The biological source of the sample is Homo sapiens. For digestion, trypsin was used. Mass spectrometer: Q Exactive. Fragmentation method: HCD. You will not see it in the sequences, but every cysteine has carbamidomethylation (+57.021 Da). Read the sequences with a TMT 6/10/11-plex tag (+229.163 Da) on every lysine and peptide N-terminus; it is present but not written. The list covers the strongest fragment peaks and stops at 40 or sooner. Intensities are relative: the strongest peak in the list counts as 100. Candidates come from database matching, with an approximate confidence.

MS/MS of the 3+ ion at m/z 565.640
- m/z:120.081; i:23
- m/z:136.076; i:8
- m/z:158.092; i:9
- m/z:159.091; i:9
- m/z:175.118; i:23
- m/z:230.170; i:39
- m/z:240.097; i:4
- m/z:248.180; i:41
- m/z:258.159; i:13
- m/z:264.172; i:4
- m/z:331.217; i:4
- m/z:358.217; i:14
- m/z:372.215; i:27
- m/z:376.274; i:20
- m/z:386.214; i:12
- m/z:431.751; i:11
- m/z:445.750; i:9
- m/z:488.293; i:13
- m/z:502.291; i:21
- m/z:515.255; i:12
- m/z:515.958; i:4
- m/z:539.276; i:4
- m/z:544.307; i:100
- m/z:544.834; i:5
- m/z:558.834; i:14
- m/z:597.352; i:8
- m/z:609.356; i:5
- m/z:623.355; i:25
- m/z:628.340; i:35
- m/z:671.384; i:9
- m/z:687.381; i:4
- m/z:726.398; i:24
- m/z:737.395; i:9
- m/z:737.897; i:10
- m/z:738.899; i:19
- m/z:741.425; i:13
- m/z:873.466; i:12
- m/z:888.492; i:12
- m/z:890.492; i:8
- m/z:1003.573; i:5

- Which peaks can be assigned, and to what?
  y1: 175.12
b2²⁺: 258.16
b4²⁺: 372.22
b5: 890.49
b5²⁺: 445.75
b6: 1003.57
b6²⁺: 502.29
b7²⁺: 558.83
b8²⁺: 623.36
b9²⁺: 687.38
y1-NH3: 158.09
y3-CH4SO: 386.21
y4-CH4SO: 515.26
y5-CH4SO: 628.34
y6-CH4SO: 741.43
y7-CH4SO: 888.49
b3-NH3: 597.35
b4-NH3: 726.40
b5-NH3: 873.47
a1: 331.22
p-CH4SO³⁺: 544.31
imm(F): 120.08
cleaved tag: 230.17

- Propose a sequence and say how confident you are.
  ERVEFILEQM(+15.99)R [0.98]

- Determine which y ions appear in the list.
  y1.

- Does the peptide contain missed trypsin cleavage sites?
  1, located after R2.